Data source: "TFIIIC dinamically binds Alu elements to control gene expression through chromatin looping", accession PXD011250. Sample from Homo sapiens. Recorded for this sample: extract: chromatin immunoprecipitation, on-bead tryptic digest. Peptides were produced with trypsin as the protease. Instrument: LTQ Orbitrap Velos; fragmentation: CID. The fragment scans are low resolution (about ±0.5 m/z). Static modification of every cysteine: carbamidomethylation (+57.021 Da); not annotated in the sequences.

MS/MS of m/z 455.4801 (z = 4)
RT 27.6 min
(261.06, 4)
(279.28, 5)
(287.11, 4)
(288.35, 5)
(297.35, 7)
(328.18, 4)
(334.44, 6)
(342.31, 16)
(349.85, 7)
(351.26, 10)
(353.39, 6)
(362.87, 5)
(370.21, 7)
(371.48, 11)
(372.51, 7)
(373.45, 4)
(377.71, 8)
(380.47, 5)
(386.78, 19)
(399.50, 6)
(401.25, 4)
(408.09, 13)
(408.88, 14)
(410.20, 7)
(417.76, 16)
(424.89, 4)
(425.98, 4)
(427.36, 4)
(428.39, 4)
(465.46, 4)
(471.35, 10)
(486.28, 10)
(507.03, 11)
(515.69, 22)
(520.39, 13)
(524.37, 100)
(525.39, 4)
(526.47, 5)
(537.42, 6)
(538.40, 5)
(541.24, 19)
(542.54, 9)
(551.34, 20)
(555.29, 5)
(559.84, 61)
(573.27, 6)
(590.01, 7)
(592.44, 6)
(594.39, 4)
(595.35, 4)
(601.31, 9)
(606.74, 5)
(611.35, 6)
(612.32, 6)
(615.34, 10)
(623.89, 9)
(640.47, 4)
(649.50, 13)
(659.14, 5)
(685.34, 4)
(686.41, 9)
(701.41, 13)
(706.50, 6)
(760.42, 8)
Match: KLN(deam)ESQAPKADNNFNK
Probability correct: 95%
Chemical formula: C77H123N23O28 | Explained intensity: 37% | Backbone bonds with an ion: 6 of 15 | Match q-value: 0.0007 | Protein match: Immunoglobulin G-binding protein A (spa, P38507) | Location: 145-160 | Organism: Staphylococcus aureus | Observed mass: 1817.891 Da | Stretches of unproven order: K1-E4, P8-N12, F14-K16
Fragment assignments:
386.78,b7^2
408.09,y3
486.28,b4
524.37,y9^2
559.84,y10^2
573.27,b5
623.89,y11^2
649.50,b12^2
701.41,b6